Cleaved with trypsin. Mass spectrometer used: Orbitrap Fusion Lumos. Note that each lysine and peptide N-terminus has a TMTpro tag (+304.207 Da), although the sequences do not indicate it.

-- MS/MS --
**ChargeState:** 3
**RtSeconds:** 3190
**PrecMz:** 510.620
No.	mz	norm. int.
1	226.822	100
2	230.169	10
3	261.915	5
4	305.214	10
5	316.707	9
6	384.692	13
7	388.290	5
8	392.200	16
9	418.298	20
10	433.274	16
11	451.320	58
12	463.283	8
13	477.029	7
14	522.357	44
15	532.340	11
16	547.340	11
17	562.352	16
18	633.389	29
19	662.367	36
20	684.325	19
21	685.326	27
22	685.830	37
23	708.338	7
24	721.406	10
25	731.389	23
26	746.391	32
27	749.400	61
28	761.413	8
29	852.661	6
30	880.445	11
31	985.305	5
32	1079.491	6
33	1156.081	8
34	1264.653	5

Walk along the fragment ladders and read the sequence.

In neutral form, the 3+ precursor at m/z 510.620 has a mass of 1528.838 Da.

Series: b; read from: N-terminus; start: a proton (1.007):
b1 418.298: +417.291 = L/I with the terminal +304.21
b2 547.340: +129.042 = E
b3 662.367: +115.027 = D
b4 749.400: +87.033 = S
b5 880.445: +131.045 = M
Step from the final b ion to the whole peptide (MH+ - H2O): 631.39 = a gap that this step does not resolve

These singly charged ions give only part of the sequence: LEDSM{631.39}. Mass does not tell L from I, so L stands for either.

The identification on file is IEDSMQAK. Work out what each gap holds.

631.39: QAK[TMTpro], 631.398 by calculation
The peptide's calculated mass is 1528.842 Da.

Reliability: very strong
Explained peaks: [(305.214, "whole tag"), (418.298, "b1"), (451.320, "y1"), (522.357, "y2"), (547.340, "b2"), (633.389, "y3-NH3"), (662.367, "b3"), (721.406, "a4"), (731.389, "b4-H2O"), (749.400, "b4"), (880.445, "b5")]